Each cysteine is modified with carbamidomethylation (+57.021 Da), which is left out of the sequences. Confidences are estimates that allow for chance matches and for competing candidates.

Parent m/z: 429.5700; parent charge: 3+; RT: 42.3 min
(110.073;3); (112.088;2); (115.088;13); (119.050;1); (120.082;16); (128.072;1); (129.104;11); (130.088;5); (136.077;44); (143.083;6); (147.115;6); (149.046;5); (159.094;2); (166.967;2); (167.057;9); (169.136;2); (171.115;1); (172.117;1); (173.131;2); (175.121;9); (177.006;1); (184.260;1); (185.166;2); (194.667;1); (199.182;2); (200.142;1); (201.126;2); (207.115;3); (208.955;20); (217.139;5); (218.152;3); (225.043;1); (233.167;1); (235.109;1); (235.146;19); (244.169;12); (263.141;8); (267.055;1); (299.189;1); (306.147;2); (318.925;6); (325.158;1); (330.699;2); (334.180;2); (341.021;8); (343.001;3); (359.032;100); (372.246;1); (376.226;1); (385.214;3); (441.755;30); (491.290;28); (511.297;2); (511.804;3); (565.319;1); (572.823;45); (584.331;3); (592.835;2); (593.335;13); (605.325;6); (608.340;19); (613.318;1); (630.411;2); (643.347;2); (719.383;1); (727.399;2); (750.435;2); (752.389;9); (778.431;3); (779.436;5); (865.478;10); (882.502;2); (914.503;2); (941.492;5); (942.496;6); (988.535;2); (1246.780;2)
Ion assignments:
R-17 immonium	112.088
a2	115.088
F immonium	120.082
Y immonium	136.077
b2	143.083
y1	175.121
int. AY-28	207.115
int. AY	235.109
int. YV-28	235.146
int. YV	263.141
b3	306.147
int. AYV	334.180
int. YVL	376.226
y5^2+	385.214
y6^2+	441.755
y7^2+	491.290
y8^2+	572.823
y4-17	605.325
y9^2+	608.340
y5-17	752.389
y6-17	865.478
y6	882.502
Possible sequences:
- AAYVLFYQRR (prob. 90%)
Mass error: -3.9 ppm
Matched intensity: 49%
Bond coverage: 6 of 9
Precursor neutral mass: 1285.688 Da
Residues the ladder does not order: F6-R9

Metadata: Sample origin: Homo sapiens. The digest was prepared with trypsin. Ion dissociation was performed by HCD.